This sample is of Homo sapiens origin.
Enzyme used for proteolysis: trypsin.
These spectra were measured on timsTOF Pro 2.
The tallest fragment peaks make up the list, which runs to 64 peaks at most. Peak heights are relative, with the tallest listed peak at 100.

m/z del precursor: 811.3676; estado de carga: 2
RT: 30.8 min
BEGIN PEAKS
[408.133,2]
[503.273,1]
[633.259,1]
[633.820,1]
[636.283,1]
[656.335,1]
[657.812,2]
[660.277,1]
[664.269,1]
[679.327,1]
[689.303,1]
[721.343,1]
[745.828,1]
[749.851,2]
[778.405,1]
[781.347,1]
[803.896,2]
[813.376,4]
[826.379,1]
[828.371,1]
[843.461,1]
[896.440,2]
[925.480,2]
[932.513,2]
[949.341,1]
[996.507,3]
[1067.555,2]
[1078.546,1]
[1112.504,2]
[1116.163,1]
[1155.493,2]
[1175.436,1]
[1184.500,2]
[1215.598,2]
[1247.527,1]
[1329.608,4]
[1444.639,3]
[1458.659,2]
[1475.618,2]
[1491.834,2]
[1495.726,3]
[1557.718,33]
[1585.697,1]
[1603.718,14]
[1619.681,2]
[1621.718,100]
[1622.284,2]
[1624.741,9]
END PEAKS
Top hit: YEDM(+15.99)AAFM(+15.99)KGAVEK
Chance of being right: 0.90
Molecular formula: C70H108N16O24S2
Theoretical neutral mass: 1620.7164 Da
Explained intensity: 53%
Backbone bonds with an ion: 10 of 13
Residues the ladder does not order: M8-K9, G10-A11, V12-E13
Assigned peaks: y5 503.273, y7 +M(+15.99)K 778.405, y8 +F 925.480, y9 +A 996.507, y10 +A 1067.555, y12 +DM(+15.99) 1329.608, y13 +E 1458.659, b3 +YED 408.133, b11 1247.527, b13 +VE 1475.618, y9-CH4SO 932.513, parent 1621.718